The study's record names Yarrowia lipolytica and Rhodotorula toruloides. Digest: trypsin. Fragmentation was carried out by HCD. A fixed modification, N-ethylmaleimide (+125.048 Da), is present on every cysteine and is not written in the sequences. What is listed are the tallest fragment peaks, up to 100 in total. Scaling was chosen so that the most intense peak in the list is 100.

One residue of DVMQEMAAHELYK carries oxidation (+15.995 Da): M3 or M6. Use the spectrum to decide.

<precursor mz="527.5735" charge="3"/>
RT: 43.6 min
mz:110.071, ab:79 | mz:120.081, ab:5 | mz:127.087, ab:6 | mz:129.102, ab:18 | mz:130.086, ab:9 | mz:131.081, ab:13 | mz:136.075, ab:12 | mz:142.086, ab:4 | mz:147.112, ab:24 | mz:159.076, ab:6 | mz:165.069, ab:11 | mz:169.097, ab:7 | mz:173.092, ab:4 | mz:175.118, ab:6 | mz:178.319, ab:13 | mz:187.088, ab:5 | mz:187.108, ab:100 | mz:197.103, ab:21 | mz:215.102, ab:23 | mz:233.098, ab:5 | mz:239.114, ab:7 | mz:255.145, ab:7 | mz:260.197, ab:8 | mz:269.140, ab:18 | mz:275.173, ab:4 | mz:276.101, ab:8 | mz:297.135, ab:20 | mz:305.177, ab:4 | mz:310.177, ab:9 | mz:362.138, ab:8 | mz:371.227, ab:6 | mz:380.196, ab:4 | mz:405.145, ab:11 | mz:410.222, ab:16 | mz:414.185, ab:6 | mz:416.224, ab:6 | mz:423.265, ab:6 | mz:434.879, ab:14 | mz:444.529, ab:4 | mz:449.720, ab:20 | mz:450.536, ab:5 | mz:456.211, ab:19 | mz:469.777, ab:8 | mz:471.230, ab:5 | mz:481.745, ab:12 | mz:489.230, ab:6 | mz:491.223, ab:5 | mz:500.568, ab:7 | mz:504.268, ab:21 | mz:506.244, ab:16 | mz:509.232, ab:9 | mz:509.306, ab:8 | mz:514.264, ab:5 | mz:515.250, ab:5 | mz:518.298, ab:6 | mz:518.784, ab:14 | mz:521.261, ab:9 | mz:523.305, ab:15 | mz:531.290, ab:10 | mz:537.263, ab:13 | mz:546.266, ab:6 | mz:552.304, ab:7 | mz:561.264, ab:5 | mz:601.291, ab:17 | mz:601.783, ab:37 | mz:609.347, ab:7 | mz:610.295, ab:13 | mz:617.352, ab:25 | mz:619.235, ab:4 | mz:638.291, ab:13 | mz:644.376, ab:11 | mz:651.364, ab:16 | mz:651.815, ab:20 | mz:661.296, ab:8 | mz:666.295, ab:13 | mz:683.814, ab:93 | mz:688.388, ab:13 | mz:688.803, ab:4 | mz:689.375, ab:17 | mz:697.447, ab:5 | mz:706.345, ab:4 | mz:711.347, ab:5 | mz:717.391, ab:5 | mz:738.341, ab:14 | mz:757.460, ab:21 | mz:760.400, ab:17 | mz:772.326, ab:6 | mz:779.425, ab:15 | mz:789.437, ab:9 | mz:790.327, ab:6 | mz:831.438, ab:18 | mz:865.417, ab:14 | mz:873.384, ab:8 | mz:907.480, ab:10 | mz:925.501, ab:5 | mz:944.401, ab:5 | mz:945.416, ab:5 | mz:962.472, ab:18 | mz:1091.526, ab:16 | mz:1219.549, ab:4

A fit to y10++ at 610.295, y8 at 962.472 and y9 at 1091.526 is obtained with M3 and not with M6. The modified site is M3, giving DVM(ox)QEMAAHELYK.

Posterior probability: 0.99
Peak annotations: y1 at 147.112; y2 at 310.177; y3 at 423.265; y4 at 552.304; y5 at 689.375; y6 at 760.400; y7 at 831.438; y7++ at 416.224; y8 at 962.472; y8++ at 481.745; y9 at 1091.526; y9++ at 546.266; y10++ at 610.295; y11++ at 683.814; y11+++ at 456.211; y12+++ at 489.230; b2 at 215.102; b3 at 362.138; b5 at 619.235; y1-H2O at 129.102; y1-NH3 at 130.086; y9-H2O++ at 537.263; y10-H2O++ at 601.291; y10-NH3++ at 601.783; y11-CH4SO++ at 651.815; a2 at 187.108; prec-CH4SO+++ at 506.244; internal-M(ox)Q at 276.101; internal-HEL at 380.196; internal-M(ox)QE at 405.145; immonium H at 110.071; immonium Y at 136.075